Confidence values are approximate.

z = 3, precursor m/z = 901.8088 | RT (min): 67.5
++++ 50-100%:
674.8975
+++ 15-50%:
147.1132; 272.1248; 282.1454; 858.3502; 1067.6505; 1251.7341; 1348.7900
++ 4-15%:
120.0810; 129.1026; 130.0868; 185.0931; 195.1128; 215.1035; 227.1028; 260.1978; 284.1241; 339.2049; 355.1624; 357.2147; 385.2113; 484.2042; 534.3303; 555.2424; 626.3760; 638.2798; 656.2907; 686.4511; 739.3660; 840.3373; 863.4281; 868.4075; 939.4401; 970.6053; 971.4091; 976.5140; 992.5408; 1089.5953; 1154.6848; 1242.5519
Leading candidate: VDGLPEGAEATSDLPPSPGNLAELLLK
Estimated confidence: 0.99
Formula: C119H195N29O42
Theoretical neutral mass: 2702.4014 Da
Mass error: +1.2 ppm
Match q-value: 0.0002
From protein: Glycosyltransferase (CFC21_067009, A0A9R1KN70)
Observed mass: 2702.405 Da
Residues whose order the peaks leave open: V1-D2, P5-A8, T11-D13, G19-L21, A22-L25
Ions assigned:
- 147.1132: y1
- 260.1978: y2
- 686.4511: y6
- 970.6053: y9
- 1067.6505: y10
- 534.3303: y10^2
- 1154.6848: y11
- 1251.7341: y12
- 626.3760: y12^2
- 1348.7900: y13
- 674.8975: y13^2
- 215.1035: b2
- 272.1248: b3
- 385.2113: b4
- 739.3660: b8
- 868.4075: b9
- 939.4401: b10
- 1242.5519: b13
- 129.1026: y1-18
- 130.0868: y1-17
- 357.2147: a4
- 185.0931: int PS
- 195.1128: int PP
- 227.1028: int PE
- 282.1454: int PPS
- 284.1241: int PEG
- 355.1624: int PEGA
- 484.2042: int PEGAE
- 555.2424: int PEGAEA

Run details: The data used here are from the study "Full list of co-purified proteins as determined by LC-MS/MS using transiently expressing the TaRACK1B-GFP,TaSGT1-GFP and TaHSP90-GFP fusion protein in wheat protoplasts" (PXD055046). Sample origin: Triticum aestivum. The digest was prepared with trypsin. Note that fragmentation was by HCD.